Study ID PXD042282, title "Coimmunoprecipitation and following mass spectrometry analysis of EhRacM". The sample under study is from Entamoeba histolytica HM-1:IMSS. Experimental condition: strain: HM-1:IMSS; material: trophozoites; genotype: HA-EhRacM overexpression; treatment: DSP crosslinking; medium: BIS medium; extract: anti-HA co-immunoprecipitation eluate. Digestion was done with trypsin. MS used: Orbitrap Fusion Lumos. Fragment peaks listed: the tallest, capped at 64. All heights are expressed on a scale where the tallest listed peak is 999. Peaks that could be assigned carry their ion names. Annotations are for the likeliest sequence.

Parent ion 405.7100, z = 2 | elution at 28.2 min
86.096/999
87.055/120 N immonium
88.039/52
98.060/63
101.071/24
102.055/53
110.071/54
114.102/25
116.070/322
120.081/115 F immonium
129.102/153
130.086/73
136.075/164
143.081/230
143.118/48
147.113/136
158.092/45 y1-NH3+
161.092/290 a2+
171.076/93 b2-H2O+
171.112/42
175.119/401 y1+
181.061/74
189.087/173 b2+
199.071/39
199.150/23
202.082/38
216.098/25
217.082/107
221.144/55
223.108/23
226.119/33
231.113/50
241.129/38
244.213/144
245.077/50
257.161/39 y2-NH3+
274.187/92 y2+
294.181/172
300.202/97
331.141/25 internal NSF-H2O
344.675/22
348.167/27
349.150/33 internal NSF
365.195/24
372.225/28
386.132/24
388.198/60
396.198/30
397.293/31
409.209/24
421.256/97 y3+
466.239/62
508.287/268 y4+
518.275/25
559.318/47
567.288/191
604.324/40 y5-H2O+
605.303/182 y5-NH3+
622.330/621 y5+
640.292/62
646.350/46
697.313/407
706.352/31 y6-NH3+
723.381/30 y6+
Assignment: STNSFVR (99%)
Formula: C34H55N11O12
Calculated mass: 809.4032 Da
Error: +2.8 ppm
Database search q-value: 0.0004
Precursor neutral mass: 809.405 Da